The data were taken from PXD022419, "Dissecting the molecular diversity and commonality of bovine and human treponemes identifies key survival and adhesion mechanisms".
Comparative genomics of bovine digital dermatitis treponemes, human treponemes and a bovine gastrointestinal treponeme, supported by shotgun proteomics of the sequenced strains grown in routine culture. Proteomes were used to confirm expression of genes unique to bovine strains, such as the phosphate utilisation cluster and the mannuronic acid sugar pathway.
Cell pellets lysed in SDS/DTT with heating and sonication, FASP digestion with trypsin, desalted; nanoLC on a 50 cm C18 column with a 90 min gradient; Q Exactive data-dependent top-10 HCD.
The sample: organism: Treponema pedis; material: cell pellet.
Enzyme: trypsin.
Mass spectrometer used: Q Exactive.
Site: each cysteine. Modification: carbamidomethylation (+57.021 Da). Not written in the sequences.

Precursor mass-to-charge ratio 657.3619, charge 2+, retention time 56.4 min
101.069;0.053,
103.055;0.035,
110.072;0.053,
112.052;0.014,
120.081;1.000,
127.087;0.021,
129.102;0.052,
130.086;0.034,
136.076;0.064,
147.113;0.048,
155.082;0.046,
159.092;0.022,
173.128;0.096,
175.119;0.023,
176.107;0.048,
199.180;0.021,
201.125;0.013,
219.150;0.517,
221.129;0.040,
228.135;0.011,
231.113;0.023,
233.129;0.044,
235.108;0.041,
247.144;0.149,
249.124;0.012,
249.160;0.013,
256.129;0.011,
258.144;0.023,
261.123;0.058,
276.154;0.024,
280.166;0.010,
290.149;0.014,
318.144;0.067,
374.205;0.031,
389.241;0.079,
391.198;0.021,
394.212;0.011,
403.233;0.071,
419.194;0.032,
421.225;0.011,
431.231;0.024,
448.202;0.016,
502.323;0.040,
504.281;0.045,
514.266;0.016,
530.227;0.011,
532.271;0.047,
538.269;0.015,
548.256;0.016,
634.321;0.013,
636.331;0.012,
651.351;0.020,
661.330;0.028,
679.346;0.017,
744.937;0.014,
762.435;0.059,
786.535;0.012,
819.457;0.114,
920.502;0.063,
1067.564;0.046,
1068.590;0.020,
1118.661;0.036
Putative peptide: FVFTGPYIIEK
Reliability: 99%
Mods: none
Theoretical neutral mass: 1312.7067 Da
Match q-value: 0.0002
Protein match: Oligopeptide-binding protein oppA (TPE_2006, S5ZVY6)
Protein positions: 172-182
Precursor neutral mass: 1312.709 Da
Residues the ladder does not order: F1-V2, P6-Y7
Marked peaks: 120.081 -> imm. F; 219.150 -> a2; 247.144 -> b2; 819.457 -> y7; 389.241 -> y3; 318.144 -> internal GPY; 136.076 -> imm. Y; 920.502 -> y8; 762.435 -> y6; 261.123 -> internal PY; 129.102 -> y1-H2O; 147.113 -> y1; 1067.564 -> y9; 155.082 -> internal GP; 233.129 -> internal PY-CO; 221.129 -> internal FT-CO; 502.323 -> y4; 130.086 -> y1-NH3; 419.194 -> internal TGPY; 374.205 -> internal PYI; 276.154 -> y2; 431.231 -> internal GPYI; 231.113 -> internal FT-H2O; 258.144 -> y2-H2O; 127.087 -> internal GP-CO; 249.124 -> internal FT; 256.129 -> internal TGP; 394.212 -> b3